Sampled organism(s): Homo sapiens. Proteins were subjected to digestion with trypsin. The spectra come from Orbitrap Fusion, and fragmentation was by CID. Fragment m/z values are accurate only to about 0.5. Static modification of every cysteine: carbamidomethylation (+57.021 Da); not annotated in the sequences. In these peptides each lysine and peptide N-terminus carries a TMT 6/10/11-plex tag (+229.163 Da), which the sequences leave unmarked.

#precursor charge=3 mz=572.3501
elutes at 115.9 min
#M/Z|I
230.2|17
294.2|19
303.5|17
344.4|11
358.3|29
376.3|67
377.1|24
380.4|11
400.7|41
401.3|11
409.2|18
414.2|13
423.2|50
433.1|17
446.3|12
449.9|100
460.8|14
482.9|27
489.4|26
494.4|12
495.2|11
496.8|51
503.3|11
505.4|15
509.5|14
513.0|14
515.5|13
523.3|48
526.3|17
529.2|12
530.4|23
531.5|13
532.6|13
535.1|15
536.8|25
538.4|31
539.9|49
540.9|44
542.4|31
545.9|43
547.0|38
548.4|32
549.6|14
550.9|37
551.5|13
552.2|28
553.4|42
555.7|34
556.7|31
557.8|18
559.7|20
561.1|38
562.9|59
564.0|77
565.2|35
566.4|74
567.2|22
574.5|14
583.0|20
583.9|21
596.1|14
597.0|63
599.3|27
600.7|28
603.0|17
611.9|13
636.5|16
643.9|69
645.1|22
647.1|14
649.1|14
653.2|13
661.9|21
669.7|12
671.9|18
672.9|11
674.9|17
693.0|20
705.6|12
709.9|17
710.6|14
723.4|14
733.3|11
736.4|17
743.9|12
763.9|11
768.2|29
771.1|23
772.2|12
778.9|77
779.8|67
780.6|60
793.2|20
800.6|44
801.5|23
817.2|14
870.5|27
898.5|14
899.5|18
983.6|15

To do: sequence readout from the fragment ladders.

A precursor at m/z 572.3501 with charge 3+ means a neutral mass of 1714.028 Da.

The y series goes from the C-terminus, and its starting value is water plus a proton (19.018):
y1 376.3: +357.3 = K(+229.16)
y2 523.3: +147.0 = F
y3 636.5: +113.2 = L/I
y4 723.4: +86.9 = S
y5 870.5: +147.1 = F
Gap from the last y ion to MH+: 844.5 = a gap (residues unknown)

Putting the steps together: [844.5 Da]FSLFK. This is not a full sequence. Leu and Ile weigh the same, so both are written L.

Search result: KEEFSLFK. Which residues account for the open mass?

Gap 844.5 -> [+229.1629]-K[+229.1629]EE (844.506)
Whole peptide: calculated 1714.027 Da, measured 1714.028.

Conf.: confident, 99%
Fragment annotation: 376.3 is y1; 523.3 is y2; 636.5 is y3; 723.4 is y4; 870.5 is y5; 423.2 is b3++; 496.8 is b4++; 597.0 is b6++; 566.4 is precursor-H2O+++; 377.1 is y1 isotope